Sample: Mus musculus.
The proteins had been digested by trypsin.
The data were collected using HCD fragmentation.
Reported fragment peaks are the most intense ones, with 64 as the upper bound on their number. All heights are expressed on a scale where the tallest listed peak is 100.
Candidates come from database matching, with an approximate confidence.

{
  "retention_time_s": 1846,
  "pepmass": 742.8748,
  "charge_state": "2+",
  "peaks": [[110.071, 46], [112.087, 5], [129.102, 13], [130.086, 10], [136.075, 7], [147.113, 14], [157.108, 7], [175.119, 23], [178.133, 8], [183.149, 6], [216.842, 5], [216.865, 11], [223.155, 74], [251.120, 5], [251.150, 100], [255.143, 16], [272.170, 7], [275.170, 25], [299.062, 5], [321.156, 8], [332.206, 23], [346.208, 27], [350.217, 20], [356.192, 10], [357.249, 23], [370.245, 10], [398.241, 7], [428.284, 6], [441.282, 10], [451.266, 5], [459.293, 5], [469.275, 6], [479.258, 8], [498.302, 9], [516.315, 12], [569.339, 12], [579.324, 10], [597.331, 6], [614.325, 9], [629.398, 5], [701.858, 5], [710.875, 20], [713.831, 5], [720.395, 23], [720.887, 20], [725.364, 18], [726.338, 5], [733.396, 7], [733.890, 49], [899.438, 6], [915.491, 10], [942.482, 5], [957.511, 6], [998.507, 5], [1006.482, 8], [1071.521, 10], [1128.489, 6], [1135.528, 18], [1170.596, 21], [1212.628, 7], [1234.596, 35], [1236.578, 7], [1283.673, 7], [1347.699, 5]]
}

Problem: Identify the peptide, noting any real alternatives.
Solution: HLVESTNEM[+15.9949]APLK (confident, 99%)

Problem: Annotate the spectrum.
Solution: 251.150 [b(2)]; 223.155 [a(2)]; 110.071 [immonium H]; 1234.596 [y(11)]; 332.206 [b(3)-18]; 357.249 [y(3)]; 1170.596 [y(11)-64]; 710.875 [parent-64(2+)]; 350.217 [b(3)]; 1135.528 [y(10)]; 147.113 [y(1)]; 129.102 [y(1)-18]; 130.086 [y(1)-17]; 479.258 [b(4)]; 1006.482 [y(9)]; 1283.673 [y(12)-64]; 1128.489 [b(10)]; 428.284 [y(4)]; 942.482 [y(9)-64]; 451.266 [a(4)]

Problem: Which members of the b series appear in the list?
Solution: b2, b3, b4 and b10.

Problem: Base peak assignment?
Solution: Identity of m/z 251.150: b(2) - the first 2 residues (HL), charge 1+.